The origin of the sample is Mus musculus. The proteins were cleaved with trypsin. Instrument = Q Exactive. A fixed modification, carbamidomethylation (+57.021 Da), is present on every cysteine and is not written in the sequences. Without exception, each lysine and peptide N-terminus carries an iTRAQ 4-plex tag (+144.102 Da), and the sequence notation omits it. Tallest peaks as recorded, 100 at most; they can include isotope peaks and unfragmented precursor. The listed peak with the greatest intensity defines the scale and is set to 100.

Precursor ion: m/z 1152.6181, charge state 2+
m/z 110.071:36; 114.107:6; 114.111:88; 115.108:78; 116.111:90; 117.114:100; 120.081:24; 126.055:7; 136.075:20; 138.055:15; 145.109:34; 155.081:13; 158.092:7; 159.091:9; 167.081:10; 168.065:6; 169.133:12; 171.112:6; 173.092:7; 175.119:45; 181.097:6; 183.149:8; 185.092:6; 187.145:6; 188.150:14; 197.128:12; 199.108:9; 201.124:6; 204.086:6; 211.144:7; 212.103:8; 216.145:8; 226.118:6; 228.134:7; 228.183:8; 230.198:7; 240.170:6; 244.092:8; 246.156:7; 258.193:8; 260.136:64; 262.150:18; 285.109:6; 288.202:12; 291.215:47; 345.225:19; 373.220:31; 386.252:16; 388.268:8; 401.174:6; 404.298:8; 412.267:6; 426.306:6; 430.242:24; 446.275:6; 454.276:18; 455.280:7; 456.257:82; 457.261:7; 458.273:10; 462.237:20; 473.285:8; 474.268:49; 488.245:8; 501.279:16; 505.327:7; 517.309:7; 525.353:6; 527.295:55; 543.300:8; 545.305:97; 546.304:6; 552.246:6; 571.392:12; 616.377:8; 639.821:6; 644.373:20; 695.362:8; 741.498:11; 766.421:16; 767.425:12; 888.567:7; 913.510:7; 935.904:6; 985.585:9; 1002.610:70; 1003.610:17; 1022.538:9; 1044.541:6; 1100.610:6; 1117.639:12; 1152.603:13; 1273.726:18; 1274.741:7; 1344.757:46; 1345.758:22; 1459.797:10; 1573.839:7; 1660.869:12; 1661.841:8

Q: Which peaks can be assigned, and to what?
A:
reporter ion: 114.11
reporter ion: 114.11
reporter ion: 115.11
reporter ion: 116.11
reporter ion: 117.11
imm F: 120.08
tag ion: 145.11
int. TA-18: 155.08
y1-17: 158.09
int. AV: 171.11
int. TA: 173.09
y1: 175.12
int. AGV: 228.13
int. N[Deamidated]AG: 244.09
b1: 260.14
y2: 288.20
a2: 345.23
b2: 373.22
a3: 446.28
b3-18: 456.26
b3-18 13C: 457.26
b3: 474.27
a4: 517.31
b4-18: 527.30
b4: 545.31
b4 13C: 546.30
y5: 571.39
a5: 616.38
b5: 644.37
y7: 741.50
y8: 888.57
y9-17: 985.59
y9: 1002.61
y9 13C: 1003.61
y10-17: 1100.61
y10: 1117.64
y12: 1273.73
y13: 1344.76
y13 13C: 1345.76
y14: 1459.80
y15: 1573.84
y16: 1660.87

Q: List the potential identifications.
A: DLTAVSNN[Deamidated]AGVDNFGLGLLLR
ID confidence: 98%

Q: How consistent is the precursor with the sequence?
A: Calculation gives m/z 1152.6194, hence an error of -1.2 ppm.

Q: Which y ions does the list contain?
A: y1, y2, y5, y7, y8, y9, y10, y12, y13, y14, y15 and y16.